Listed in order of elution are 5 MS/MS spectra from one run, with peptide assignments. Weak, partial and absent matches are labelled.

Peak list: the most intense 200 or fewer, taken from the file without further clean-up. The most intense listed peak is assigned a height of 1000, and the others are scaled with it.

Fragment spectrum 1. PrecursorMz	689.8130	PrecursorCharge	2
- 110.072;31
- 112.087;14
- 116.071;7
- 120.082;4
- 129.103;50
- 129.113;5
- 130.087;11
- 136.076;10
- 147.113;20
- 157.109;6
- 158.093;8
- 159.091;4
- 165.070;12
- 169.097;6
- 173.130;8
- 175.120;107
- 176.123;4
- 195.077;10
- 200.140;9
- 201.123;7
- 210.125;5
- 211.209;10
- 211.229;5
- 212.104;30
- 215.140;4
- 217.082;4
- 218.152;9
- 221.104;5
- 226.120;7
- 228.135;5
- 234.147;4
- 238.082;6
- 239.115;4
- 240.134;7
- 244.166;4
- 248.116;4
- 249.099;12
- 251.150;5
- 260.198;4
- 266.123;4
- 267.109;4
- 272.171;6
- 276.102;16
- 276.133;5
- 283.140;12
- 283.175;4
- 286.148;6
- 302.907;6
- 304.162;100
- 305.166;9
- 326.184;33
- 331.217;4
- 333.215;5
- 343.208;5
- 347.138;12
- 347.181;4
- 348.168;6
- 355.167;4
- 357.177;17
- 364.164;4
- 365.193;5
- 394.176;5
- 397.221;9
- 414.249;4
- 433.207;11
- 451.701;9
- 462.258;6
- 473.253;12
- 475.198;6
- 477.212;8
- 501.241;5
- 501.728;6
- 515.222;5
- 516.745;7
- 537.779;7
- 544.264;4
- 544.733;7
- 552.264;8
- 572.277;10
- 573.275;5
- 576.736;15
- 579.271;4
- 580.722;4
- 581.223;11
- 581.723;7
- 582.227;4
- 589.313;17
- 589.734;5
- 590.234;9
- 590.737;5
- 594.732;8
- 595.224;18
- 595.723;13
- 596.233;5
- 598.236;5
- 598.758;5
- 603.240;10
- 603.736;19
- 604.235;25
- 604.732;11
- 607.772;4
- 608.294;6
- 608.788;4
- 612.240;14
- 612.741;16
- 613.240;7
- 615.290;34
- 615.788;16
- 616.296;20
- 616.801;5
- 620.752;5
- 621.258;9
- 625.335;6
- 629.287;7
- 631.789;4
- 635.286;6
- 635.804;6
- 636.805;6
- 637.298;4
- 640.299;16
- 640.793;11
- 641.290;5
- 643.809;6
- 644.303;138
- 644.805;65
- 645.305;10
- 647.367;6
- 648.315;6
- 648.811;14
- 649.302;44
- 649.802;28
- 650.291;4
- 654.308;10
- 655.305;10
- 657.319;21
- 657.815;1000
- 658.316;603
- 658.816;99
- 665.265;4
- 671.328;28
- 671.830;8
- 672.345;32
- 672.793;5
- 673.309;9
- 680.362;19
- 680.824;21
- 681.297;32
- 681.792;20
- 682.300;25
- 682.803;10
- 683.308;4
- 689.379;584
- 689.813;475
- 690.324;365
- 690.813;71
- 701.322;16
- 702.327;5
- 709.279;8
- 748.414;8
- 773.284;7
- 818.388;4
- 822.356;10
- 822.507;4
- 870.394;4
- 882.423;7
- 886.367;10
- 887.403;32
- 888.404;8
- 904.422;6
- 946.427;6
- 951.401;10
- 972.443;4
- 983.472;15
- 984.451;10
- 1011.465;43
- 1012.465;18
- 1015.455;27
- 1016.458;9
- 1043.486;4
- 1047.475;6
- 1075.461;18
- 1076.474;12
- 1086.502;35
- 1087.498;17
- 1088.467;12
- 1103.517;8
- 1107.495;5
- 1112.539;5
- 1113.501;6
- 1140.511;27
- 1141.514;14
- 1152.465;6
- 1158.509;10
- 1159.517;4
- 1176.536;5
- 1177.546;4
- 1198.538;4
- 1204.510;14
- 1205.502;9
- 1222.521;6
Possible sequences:
- M(ox)QAQWEREER	confident
Modifications: oxidation on M1 | Calculated mass: 1377.6095 Da | Mass error: +1.4 ppm | Bonds covered: 7 of 9 | Measured neutral mass: 1377.611 Da
Ion assignments: 112.087 -> imm. R-NH3, 129.113 -> imm. R, 157.109 -> y1-H2O, 158.093 -> y1-NH3, 159.091 -> imm. W, 175.120 -> y1, 176.123 -> y1 M+1, 212.104 -> b2-CH4SO, 276.102 -> b2, 283.140 -> b3-CH4SO, 286.148 -> y2-H2O, 304.162 -> y2, 305.166 -> y2 M+1, 347.138 -> b3, 433.207 -> y3, 475.198 -> b4, 516.745 -> y7^2, 552.264 -> y8^2, 572.277 -> y4-NH3, 573.275 -> y4-NH3 M+1, 589.313 -> y4, 657.815 -> prec-CH4SO^2, 658.316 -> prec-CH4SO^2 M+1, 658.816 -> prec-CH4SO^2 M+2, 681.297 -> prec-NH3^2, 681.792 -> prec-NH3^2 M+1, 682.300 -> prec-NH3^2 M+2, 682.803 -> prec-NH3^2 M+3, 689.813 -> prec^2, 701.322 -> y5-NH3, 702.327 -> y5-NH3 M+1, 882.423 -> b7-CH4SO, 887.403 -> y6-NH3, 888.404 -> y6-NH3 M+1, 904.422 -> y6, 946.427 -> b7, 1011.465 -> b8-CH4SO, 1012.465 -> b8-CH4SO M+1, 1015.455 -> y7-NH3, 1016.458 -> y7-NH3 M+1, 1047.475 -> a8, 1075.461 -> b8, 1076.474 -> b8 M+1, 1086.502 -> y8-NH3, 1087.498 -> y8-NH3 M+1, 1103.517 -> y8, 1140.511 -> b9-CH4SO, 1141.514 -> b9-CH4SO M+1, 1204.510 -> b9, 1205.502 -> b9 M+1

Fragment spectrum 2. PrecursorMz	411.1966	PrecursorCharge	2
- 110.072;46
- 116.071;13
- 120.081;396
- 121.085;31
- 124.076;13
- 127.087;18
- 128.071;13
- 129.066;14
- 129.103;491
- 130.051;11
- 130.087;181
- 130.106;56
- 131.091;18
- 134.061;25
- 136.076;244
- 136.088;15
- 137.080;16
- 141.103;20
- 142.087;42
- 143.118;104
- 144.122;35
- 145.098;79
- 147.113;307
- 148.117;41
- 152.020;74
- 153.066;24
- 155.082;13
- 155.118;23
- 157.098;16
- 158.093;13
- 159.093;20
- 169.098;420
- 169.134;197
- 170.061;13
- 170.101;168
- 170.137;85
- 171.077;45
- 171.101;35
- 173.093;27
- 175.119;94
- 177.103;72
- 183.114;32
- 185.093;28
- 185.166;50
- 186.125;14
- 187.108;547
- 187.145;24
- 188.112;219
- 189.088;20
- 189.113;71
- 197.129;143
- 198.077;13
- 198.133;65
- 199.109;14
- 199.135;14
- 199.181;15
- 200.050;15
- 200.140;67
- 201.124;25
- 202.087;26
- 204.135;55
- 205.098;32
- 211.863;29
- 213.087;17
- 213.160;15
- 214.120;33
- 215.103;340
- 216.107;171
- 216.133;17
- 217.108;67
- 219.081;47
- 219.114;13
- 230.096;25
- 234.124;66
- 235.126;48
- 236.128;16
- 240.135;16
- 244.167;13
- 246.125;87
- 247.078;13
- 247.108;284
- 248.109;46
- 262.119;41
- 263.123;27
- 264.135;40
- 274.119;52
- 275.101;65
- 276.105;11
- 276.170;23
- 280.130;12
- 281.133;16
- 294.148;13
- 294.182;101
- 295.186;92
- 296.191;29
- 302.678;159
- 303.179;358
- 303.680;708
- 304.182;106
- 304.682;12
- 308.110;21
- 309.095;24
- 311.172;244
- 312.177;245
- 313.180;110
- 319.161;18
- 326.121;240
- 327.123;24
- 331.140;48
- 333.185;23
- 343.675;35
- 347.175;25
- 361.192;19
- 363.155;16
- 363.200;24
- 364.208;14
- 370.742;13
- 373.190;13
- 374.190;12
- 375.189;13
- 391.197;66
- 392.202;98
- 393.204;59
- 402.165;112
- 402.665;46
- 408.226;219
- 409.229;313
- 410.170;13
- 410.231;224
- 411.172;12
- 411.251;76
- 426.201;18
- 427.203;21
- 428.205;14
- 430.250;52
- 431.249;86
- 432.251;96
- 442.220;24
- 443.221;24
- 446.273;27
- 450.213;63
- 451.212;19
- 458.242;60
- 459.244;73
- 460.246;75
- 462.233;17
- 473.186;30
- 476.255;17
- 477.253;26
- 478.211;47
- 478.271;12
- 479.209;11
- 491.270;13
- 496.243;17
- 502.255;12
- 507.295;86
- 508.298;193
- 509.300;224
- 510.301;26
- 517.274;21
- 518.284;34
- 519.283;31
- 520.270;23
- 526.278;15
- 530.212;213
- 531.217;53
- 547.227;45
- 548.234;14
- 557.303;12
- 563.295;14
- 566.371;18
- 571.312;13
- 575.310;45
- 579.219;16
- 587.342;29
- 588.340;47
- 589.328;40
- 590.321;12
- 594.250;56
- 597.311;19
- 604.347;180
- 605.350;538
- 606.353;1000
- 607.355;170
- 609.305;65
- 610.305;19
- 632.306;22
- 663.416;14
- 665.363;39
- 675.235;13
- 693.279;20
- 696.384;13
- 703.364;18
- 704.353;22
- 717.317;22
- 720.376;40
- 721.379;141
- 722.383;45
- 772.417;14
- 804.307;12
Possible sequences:
- KGGMEDGK	leaning
Measured neutral mass: 820.379 Da
Ion assignments: 129.103 -> y1-H2O, 130.087 -> y1-NH3, 130.106 -> y1-H2O M+1, 131.091 -> y1-NH3 M+1, 147.113 -> y1, 148.117 -> y1 M+1, 169.098 -> b2-NH3, 186.125 -> b2, 187.108 -> y2-NH3, 204.135 -> y2, 319.161 -> y3, 693.279 -> y7

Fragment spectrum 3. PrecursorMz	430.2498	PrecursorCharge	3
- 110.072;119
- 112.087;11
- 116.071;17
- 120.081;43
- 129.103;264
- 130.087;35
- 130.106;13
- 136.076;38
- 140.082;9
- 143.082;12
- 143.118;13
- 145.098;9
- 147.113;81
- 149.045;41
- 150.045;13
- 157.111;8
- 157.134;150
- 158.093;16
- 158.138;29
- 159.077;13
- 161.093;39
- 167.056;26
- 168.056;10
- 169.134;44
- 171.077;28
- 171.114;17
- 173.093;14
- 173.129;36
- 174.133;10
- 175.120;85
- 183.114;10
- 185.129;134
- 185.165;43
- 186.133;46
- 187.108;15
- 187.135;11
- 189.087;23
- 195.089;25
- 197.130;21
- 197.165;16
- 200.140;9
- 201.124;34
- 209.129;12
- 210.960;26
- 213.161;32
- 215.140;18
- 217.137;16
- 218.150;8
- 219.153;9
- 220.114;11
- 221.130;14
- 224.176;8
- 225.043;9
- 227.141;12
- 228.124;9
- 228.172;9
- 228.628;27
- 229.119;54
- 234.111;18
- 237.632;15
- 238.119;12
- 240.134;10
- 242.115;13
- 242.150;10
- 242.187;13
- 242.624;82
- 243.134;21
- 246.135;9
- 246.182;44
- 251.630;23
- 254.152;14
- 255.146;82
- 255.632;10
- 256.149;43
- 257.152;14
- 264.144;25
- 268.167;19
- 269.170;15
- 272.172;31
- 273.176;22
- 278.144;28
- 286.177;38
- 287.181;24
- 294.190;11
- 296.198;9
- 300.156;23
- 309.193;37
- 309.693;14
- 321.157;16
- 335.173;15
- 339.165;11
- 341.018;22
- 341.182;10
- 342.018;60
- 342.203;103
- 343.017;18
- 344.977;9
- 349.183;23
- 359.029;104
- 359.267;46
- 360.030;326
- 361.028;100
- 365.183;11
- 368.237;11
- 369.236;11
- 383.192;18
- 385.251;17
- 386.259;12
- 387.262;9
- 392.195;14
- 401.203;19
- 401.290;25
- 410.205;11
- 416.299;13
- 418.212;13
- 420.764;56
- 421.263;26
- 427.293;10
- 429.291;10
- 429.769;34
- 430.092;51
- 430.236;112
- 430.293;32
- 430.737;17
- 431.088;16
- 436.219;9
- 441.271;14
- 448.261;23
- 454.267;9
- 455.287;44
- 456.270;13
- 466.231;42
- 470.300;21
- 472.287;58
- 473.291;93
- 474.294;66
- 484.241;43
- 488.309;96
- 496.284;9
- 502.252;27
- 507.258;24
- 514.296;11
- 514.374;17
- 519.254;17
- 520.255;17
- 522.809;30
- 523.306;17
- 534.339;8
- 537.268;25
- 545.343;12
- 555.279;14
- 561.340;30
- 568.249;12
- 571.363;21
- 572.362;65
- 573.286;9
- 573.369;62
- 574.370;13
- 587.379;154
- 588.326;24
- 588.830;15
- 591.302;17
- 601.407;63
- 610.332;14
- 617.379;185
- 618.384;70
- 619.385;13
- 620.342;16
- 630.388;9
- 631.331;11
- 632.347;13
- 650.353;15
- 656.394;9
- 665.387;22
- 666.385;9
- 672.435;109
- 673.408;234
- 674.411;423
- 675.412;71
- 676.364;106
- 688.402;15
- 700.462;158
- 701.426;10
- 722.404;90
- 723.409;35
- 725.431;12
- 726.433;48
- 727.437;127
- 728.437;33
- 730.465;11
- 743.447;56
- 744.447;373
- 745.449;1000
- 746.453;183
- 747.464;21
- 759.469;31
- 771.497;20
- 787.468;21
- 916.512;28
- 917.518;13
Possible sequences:
- LSATESIVEIVK	fairly confident
Modifications: none | Calculated mass: 1287.7286 Da | Mass error: -0.8 ppm | Bonds covered: 9 of 11 | Measured neutral mass: 1287.728 Da
Ion assignments: 129.103 -> y1-H2O, 130.087 -> y1-NH3, 130.106 -> y1-H2O M+1, 147.113 -> y1, 173.129 -> a2, 174.133 -> a2 M+1, 183.114 -> b2-H2O, 201.124 -> b2, 228.172 -> y2-H2O, 246.182 -> y2, 254.152 -> b3-H2O, 294.190 -> y5^2, 359.267 -> y3, 470.300 -> y4-H2O, 484.241 -> b5-H2O, 488.309 -> y4, 502.252 -> b5, 587.379 -> y5, 588.326 -> y11^2, 588.830 -> y11^2 M+1, 700.462 -> y6

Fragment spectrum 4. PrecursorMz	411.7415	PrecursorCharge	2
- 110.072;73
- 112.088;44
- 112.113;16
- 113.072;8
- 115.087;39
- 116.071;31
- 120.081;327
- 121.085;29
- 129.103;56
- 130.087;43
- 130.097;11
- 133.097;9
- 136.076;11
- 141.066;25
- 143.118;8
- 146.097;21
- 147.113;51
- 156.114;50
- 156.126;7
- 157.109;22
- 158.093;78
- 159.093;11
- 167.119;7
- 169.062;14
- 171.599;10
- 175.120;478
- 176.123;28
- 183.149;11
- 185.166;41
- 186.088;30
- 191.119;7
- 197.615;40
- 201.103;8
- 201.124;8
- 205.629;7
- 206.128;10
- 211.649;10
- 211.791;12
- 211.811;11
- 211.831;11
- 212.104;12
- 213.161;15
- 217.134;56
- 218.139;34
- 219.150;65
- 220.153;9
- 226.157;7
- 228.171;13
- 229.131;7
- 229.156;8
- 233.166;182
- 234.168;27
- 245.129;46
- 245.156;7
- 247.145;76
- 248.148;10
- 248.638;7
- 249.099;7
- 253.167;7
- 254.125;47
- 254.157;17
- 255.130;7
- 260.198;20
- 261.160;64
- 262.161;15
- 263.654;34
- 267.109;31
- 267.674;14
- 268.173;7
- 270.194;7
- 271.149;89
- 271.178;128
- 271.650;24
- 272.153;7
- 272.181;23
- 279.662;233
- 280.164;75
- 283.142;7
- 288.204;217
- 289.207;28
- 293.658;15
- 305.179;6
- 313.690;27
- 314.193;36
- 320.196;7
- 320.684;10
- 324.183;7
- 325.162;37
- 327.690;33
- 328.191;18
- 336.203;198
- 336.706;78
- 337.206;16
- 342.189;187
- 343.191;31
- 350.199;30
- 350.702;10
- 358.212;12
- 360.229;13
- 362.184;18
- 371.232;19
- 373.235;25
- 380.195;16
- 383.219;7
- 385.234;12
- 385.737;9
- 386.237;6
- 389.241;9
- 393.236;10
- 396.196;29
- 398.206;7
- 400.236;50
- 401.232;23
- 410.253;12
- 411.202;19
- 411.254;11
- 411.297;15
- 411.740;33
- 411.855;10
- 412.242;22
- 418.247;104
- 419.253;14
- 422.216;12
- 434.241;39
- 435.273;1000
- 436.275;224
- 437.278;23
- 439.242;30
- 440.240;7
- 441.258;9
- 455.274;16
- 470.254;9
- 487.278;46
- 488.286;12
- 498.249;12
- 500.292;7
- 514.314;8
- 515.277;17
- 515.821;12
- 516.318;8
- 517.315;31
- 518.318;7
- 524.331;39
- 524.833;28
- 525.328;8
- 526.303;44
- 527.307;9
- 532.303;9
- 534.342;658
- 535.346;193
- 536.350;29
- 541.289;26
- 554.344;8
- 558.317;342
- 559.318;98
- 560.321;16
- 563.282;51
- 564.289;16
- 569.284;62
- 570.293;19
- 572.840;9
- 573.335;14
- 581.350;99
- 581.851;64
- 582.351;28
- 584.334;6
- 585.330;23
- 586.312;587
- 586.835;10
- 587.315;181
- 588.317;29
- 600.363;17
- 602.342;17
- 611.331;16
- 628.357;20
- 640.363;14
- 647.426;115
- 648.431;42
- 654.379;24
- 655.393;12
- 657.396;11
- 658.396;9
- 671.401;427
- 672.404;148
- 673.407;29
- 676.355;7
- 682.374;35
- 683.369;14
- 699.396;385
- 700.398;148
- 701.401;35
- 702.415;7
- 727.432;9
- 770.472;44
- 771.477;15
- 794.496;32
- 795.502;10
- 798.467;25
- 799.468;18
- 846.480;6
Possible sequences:
- KAAEYLK	tentative
Measured neutral mass: 821.468 Da
Ion assignments: 129.103 -> y1-H2O, 130.087 -> y1-NH3, 136.076 -> imm. Y, 147.113 -> y1, 253.167 -> b3-H2O, 260.198 -> y2, 271.178 -> b3, 272.181 -> b3 M+1, 411.740 -> prec^2, 412.242 -> prec^2 M+1, 563.282 -> b5, 564.289 -> b5 M+1, 676.355 -> b6

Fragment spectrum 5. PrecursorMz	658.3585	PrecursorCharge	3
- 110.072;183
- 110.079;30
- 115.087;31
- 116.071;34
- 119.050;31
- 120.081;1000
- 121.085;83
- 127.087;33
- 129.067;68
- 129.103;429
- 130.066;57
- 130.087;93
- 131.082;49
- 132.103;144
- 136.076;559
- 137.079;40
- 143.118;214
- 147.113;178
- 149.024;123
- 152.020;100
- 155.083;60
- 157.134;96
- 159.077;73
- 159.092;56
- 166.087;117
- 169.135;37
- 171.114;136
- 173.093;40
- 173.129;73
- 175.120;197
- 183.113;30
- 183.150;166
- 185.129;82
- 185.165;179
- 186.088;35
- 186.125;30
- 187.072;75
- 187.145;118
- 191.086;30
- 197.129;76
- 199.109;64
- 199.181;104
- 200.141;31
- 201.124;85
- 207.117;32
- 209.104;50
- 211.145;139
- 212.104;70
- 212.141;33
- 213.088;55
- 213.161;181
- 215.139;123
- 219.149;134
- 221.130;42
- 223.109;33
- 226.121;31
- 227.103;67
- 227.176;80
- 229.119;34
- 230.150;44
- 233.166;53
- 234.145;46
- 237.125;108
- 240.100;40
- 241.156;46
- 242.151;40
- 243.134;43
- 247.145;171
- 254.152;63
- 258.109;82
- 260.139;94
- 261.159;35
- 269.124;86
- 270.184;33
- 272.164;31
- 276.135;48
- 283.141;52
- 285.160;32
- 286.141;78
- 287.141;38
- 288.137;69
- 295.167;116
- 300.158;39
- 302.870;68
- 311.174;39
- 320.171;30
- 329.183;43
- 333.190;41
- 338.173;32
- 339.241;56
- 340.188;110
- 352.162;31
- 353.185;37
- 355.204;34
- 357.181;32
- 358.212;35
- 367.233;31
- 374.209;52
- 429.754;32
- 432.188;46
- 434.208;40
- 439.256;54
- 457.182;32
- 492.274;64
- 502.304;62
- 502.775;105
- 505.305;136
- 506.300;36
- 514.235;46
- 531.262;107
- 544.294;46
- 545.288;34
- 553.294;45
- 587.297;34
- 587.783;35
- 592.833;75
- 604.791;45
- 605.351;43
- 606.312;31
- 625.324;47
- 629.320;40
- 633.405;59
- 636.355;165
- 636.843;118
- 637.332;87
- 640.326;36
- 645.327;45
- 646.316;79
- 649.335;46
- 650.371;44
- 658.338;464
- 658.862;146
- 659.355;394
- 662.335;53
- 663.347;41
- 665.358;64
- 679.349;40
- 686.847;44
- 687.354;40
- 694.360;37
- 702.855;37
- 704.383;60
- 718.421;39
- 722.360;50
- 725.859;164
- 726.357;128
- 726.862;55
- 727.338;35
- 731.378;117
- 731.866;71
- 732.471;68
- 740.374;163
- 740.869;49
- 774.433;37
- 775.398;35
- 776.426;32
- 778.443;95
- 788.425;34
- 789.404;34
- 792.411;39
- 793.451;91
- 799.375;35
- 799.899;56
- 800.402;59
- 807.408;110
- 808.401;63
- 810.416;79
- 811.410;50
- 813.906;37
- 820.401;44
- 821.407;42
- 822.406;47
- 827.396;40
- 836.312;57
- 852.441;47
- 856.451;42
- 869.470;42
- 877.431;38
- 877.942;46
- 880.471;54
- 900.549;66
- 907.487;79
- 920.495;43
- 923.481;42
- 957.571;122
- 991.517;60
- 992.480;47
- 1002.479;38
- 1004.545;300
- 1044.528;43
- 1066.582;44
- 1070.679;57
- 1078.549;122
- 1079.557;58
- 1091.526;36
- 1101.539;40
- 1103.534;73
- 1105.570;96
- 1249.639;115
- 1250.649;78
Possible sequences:
- TKQFGTFPGNYVKPLYL	fairly confident
Modifications: none | Calculated mass: 1972.0458 Da | Mass error: +4.0 ppm | Bonds covered: 10 of 16 | Measured neutral mass: 1972.054 Da
Ion assignments: 120.081 -> imm. F, 121.085 -> imm. F M+1, 132.103 -> y1, 136.076 -> imm. Y, 137.079 -> imm. Y M+1, 212.141 -> b2-H2O, 230.150 -> b2, 269.124 -> PGN internal, 295.167 -> y2, 339.241 -> KPL internal, 358.212 -> b3, 374.209 -> PLY internal, 432.188 -> PGNY internal, 434.208 -> QFGT internal, 502.304 -> KPLY internal, 505.305 -> y4, 531.262 -> b10-NH3^2, 544.294 -> b5-H2O, 633.405 -> y5, 646.316 -> b6-NH3, 659.355 -> PGNYVK internal, 662.335 -> b12-NH3^2, 663.347 -> b6, 732.471 -> y6, 792.411 -> b7-H2O, 810.416 -> b7, 1078.549 -> b10, 1079.557 -> b10 M+1

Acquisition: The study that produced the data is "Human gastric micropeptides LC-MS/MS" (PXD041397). Organism: Homo sapiens. Protease: trypsin. The mass spectrometer was Orbitrap Fusion Lumos.